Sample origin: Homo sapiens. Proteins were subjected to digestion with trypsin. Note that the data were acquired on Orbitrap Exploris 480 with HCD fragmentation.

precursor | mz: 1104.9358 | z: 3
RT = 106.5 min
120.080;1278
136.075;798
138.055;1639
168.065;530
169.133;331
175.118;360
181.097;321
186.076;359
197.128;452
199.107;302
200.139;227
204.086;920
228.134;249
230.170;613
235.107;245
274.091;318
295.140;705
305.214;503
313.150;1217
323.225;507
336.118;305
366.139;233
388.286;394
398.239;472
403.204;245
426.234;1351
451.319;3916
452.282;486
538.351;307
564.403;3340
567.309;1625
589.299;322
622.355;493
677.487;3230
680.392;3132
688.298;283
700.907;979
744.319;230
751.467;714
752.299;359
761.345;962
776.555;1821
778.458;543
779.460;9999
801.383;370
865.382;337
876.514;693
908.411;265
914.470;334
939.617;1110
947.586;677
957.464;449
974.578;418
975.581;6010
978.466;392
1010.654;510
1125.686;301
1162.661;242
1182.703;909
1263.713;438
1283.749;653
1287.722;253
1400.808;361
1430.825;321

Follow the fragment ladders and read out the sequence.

The 3+ precursor ion, m/z 1104.9358, has neutral mass 3311.786 Da.

y ions in order from the C-terminus, measured from water plus a proton (19.018):
y1 451.319: +432.301 = K(+304.21)
y2 564.403: +113.084 = L/I
y3 677.487: +113.084 = L/I
y4 776.555: +99.068 = V
y5 939.617: +163.062 = Y
y6 1010.654: +71.037 = A
y7 1125.686: +115.032 = D
y8 1182.703: +57.017 = G
y9 1283.749: +101.046 = T
y10 1430.825: +147.076 = F
Final y -> MH+: 1881.97 = a stretch of undetermined residues

b-ion series, N-terminus onward, starting at 1.007 (a proton):
b1 452.282: +451.275 = F with the terminal +304.21
b2 567.309: +115.027 = D
b3 680.392: +113.083 = L/I
b4 779.460: +99.068 = V
b5 876.514: +97.054 = P
b6 975.581: +99.067 = V
b(n) 1287.722: +312.141 = a stretch of undetermined residues
b(n) 1400.808: +113.086 = L/I

Between the cleavages of b 1400.808 and y 1430.825, by the precursor mass: 482.17 = a stretch of undetermined residues

So far the sequence reads (tmtpro)-FDLVPV{312.141}L{482.17}FTGDAYVLLK(tmtpro), with masses in place of the unread parts. Read L as L or I.

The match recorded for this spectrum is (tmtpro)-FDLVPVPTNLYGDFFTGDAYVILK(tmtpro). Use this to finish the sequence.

Gap 312.141 -> PTN (312.143)
Gap 482.17 -> YGDF (482.180)
The whole peptide comes to 3311.798 Da, against 3311.786 measured.

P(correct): 0.99
Peak annotations: imm(F) (120.080) | imm(Y) (136.075) | int VP-CO (169.133) | int PT-H2O (181.097) | int VP (197.128) | int PT (199.107) | int NL-CO (200.139) | int NL (228.134) | int AY (235.107) | int PTN-H2O (295.140) | tag ion (305.214) | int PTN (313.150) | int YGD (336.118) | int PTNL (426.234) | y1 (451.319) | b1 (452.282) | y2 (564.403) | b2 (567.309) | int PTNLY (589.299) | int PVPTNL (622.355) | y3 (677.487) | b3 (680.392) | a4 (751.467) | y4 (776.555) | b4 (779.460) | b5 (876.514) | y5 (939.617) | a6 (947.586) | b6 (975.581) | y6 (1010.654) | y7 (1125.686) | y8 (1182.703) | y9 (1283.749) | b9 (1287.722) | b10 (1400.808) | y10 (1430.825)